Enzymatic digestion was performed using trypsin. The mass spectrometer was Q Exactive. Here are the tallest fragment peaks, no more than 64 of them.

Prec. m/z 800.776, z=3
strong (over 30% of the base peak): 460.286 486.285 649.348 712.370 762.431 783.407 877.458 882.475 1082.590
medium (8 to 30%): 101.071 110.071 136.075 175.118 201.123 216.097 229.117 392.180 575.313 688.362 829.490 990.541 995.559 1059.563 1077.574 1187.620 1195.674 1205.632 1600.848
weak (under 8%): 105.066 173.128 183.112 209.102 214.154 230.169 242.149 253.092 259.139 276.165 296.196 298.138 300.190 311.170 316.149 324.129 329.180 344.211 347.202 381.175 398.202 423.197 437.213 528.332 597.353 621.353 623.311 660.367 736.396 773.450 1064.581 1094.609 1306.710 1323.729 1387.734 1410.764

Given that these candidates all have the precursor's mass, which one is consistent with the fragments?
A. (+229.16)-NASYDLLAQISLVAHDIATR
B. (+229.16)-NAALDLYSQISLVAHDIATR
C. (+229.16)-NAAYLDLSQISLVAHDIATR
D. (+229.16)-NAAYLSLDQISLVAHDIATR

(+229.16)-NAAYLDLSQISLVAHDIATR (C). The number of matched b and y ions is 15 for A, 18 for B, 21 for C and 18 for D.

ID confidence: 0.99
Labelled peaks:
m/z 101.071: immonium Q
m/z 110.071: immonium H
m/z 136.075: immonium Y
m/z 173.128: int. LS-CO
m/z 175.118: y1
m/z 183.112: int. LS-H2O
m/z 201.123: int. LS
m/z 209.102: int. AH
m/z 214.154: int. QI-CO
m/z 216.097: int. SQ
m/z 229.117: int. LD
m/z 230.169: cleaved tag
m/z 242.149: int. QI
m/z 253.092: int. HD
m/z 259.139: y2-NH3
m/z 276.165: y2
m/z 298.138: int. DLS-H2O
m/z 300.190: int. SLV
m/z 311.170: int. LSQ-H2O
m/z 316.149: int. DLS
m/z 324.129: int. AHD
m/z 329.180: int. LSQ
m/z 344.211: b1
m/z 347.202: y3
m/z 392.180: int. YLD
m/z 423.197: int. VAHD
m/z 437.213: int. AHDI
m/z 460.286: y4
m/z 486.285: b3
m/z 575.313: y5
m/z 621.353: a4
m/z 649.348: b4
m/z 712.370: y6
m/z 762.431: b5
m/z 783.407: y7
m/z 877.458: b6
m/z 882.475: y8
m/z 990.541: b7
m/z 995.559: y9
m/z 1059.563: b8-H2O
m/z 1064.581: y10-H2O
m/z 1077.574: b8
m/z 1082.590: y10
m/z 1187.620: b9-H2O
m/z 1195.674: y11
m/z 1205.632: b9
m/z 1306.710: y12-NH3
m/z 1323.729: y12
m/z 1387.734: b11-H2O
m/z 1410.764: y13